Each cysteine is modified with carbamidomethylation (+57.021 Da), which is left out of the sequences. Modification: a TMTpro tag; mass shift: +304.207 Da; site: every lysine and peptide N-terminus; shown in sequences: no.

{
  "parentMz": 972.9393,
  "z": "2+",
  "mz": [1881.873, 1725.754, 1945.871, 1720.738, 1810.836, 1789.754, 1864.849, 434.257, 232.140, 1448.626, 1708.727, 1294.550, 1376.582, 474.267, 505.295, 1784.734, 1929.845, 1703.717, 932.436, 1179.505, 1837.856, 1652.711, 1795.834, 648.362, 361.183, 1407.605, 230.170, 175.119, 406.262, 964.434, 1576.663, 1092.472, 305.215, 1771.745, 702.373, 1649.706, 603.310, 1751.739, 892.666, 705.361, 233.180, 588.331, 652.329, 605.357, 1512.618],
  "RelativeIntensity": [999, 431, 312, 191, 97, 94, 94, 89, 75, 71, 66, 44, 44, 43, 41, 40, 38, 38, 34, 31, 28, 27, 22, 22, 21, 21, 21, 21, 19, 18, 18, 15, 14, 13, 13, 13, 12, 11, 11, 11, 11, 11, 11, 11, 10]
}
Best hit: EAM(ox)NSCNNTEIEGR (strong)
Explained intensity: 16%
Cleavages seen: 11 of 13
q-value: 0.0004
Species: Python bivittatus
Precursor neutral mass: 1943.864 Da
Interpreted peaks: 175.119 y1; 232.140 y2; 361.183 y3; 474.267 y4; 603.310 y5; 932.436 y8; 1092.472 y9; 1179.505 y10; 434.257 b1; 505.295 b2; 652.329 b3; 1376.582 y12-CH4SO; 588.331 b3-CH4SO; 702.373 b4-CH4SO; 1407.605 b10-CH4SO; 406.262 a1; 964.434 precursor-NH3^2; 305.215 intact tag

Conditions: Species: Python bivittatus. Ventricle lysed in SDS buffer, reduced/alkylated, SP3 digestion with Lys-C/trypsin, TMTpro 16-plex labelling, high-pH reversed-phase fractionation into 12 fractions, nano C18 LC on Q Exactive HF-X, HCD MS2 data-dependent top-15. Experimental condition: material: heart ventricle tissue; mixed: pooled feeding timepoints (TMT multiplex). Digestion was done with trypsin. These spectra were measured on Q Exactive HF-X. Note that fragments of known charge are reported as if singly charged.